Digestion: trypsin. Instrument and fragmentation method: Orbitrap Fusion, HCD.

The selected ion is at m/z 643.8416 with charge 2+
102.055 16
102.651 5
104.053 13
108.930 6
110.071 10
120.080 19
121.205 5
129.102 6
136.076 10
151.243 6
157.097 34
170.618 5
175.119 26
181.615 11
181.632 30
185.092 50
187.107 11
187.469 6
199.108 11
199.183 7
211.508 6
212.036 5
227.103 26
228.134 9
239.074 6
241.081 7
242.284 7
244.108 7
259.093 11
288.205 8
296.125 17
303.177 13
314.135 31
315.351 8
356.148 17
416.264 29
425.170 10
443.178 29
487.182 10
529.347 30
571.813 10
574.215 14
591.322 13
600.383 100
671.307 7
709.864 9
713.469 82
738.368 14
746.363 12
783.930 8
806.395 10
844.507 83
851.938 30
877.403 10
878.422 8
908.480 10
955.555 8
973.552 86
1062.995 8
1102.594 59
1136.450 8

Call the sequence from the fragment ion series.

Neutral precursor mass: 1285.669 Da, from m/z 643.8416 at charge 2+.

The y series is read from the C-terminus and starts from water plus a proton (19.018):
y1 175.119: +156.101 = R
y2 303.177: +128.058 = Q
y3 416.264: +113.087 = L/I
y4 529.347: +113.083 = L/I
y5 600.383: +71.036 = A
y6 713.469: +113.086 = L/I
y7 844.507: +131.038 = M
y8 973.552: +129.045 = E
y9 1102.594: +129.042 = E
End of the y ladder to MH+: 184.08 = tentatively P + S, order unknown

b fragments, read from the N-terminus, starting with one proton (1.007):
b2 185.092: +184.085 = tentatively P + S, order unknown
b3 314.135: +129.043 = E
b4 443.178: +129.043 = E
b5 574.215: +131.037 = M

Result: {184.085}EEMLALLQR, incomplete where a mass is shown. Mass does not tell L from I, so L stands for either.

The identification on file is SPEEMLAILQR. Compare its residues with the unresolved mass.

Gap 184.085 -> SP (184.085)
The peptide's calculated mass is 1285.670 Da.

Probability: 0.99
Identified fragments: {"y1": 175.119, "y2": 303.177, "y3": 416.264, "y4": 529.347, "y5": 600.383, "y6": 713.469, "y7": 844.507, "y8": 973.552, "y9": 1102.594, "b2": 185.092, "b3": 314.135, "b4": 443.178, "b5": 574.215, "y10-H2O^2": 591.322, "b3-H2O": 296.125, "b4-H2O": 425.170, "a2": 157.097, "int PE-CO": 199.108, "int PE": 227.103, "int EE-H2O": 241.081, "int EE": 259.093, "int PEE": 356.148, "int PEEMLA": 671.307, "immonium E": 102.055, "immonium M": 104.053}